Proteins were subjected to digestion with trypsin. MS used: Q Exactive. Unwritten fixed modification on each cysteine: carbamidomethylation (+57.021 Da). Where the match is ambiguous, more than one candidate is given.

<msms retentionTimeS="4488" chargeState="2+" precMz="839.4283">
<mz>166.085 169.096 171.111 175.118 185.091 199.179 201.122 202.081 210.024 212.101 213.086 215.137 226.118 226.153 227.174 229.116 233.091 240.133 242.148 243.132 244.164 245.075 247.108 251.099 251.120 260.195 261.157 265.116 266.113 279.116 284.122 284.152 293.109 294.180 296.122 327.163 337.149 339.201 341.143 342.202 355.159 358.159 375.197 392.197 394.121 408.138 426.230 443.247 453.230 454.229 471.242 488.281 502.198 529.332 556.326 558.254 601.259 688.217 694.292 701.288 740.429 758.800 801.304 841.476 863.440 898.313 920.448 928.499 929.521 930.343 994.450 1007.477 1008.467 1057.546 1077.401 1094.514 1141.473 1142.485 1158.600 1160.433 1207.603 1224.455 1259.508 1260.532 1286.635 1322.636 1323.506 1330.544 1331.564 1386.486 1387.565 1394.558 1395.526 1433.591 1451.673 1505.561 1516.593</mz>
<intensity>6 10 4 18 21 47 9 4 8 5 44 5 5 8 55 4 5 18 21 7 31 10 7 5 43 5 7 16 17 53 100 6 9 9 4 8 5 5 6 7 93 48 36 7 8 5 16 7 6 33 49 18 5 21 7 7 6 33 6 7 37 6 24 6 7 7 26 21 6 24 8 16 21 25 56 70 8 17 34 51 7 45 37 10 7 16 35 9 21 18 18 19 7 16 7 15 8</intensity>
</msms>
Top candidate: MFIQTESTPNPATLK (prob. 90%)
Theoretical neutral mass: 1676.8444 Da | Precursor error: -1.4 ppm | Cleavages seen: 9 of 14 | Neutral mass: 1676.842 Da
Labelled peaks:
* 260.195 = y2
* 529.332 = y5
* 740.429 = y7
* 841.476 = y8
* 928.499 = y9
* 1057.546 = y10
* 1158.600 = y11
* 1286.635 = y12
* 279.116 = b2
* 392.197 = b3
* 251.120 = a2